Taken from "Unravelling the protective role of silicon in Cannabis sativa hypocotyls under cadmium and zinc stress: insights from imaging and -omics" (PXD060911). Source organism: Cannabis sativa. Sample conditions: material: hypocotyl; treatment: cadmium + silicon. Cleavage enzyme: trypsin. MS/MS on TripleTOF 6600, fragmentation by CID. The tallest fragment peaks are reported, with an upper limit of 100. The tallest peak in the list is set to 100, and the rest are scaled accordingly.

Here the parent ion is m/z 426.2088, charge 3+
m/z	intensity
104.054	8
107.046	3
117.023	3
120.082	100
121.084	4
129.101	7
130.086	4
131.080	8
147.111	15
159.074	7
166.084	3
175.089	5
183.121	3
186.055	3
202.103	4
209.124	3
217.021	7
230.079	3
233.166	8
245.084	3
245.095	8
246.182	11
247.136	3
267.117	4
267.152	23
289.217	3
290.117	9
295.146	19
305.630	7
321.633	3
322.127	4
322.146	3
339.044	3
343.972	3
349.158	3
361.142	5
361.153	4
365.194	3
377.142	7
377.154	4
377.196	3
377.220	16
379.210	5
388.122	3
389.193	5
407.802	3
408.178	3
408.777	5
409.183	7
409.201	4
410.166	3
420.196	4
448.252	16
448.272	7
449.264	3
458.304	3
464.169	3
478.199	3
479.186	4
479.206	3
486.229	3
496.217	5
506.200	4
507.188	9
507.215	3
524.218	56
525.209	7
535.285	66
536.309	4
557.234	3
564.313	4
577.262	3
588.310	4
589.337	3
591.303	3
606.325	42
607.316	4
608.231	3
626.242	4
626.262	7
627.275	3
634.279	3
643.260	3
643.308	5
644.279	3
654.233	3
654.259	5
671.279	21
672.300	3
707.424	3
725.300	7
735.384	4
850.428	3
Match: FFNDFASAMVK 99%
Elemental formula: C60H85N13O16S; Calculated mass: 1275.5958 Da; Precursor mass error: +6.9 ppm; Matched intensity: 67%; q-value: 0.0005; Order not fixed by the main ion series: none
Annotated peaks: {"y1": 147.111, "y2": 246.182, "y3": 377.220, "y4": 448.252, "y5": 535.285, "y6": 606.325, "y7^2": 377.196, "b2": 295.146, "b3": 409.183, "b4": 524.218, "b5": 671.279, "y1-18": 129.101, "y1-17": 130.086, "y6-18": 588.310, "y7-18": 735.384, "y8-18": 850.428, "b4-18": 506.200, "b4-17": 507.188, "b5-17": 654.259, "b6-17": 725.300, "a2": 267.152, "a4": 496.217, "prec-18^3": 420.196, "int. SAM": 290.117, "int. ASAM": 361.153, "int. FND": 377.142, "M immonium": 104.054, "F immonium": 120.082, "F immonium 13C": 121.084}